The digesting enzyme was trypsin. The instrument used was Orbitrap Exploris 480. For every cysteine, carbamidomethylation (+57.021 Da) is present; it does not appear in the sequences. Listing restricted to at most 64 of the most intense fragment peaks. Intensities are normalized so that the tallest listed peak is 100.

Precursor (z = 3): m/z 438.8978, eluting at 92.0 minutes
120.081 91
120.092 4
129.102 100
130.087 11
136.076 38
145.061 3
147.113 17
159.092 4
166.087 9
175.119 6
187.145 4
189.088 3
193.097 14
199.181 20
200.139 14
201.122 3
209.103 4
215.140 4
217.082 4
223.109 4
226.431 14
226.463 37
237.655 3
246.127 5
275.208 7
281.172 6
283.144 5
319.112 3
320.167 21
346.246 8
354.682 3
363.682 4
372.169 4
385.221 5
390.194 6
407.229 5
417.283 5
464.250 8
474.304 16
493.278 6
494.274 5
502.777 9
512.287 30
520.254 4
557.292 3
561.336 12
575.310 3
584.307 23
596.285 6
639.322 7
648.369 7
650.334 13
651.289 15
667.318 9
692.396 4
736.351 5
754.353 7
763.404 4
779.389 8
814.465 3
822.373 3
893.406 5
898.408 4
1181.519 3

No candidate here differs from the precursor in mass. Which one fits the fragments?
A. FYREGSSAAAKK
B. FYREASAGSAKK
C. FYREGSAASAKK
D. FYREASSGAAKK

Answer D: FYREASSGAAKK. Matched b and y ion counts: 8 for A, 11 for B, 6 for C and 15 for D.

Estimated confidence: high
Marked peaks: 120.08 is imm F; 129.10 is y1-18; 130.09 is y1-17; 136.08 is imm Y; 145.06 is int. SG; 147.11 is y1; 200.14 is int. AK; 237.66 is y5(2+); 275.21 is y2; 281.17 is y6(2+); 283.14 is a2; 346.25 is y3; 417.28 is y4; 474.30 is y5; 502.78 is y10(2+); 520.25 is int. YREA; 561.34 is y6; 575.31 is y11-18(2+); 584.31 is y11(2+); 596.29 is b4; 639.32 is a5; 648.37 is y7; 667.32 is b5; 754.35 is b6; 898.41 is b8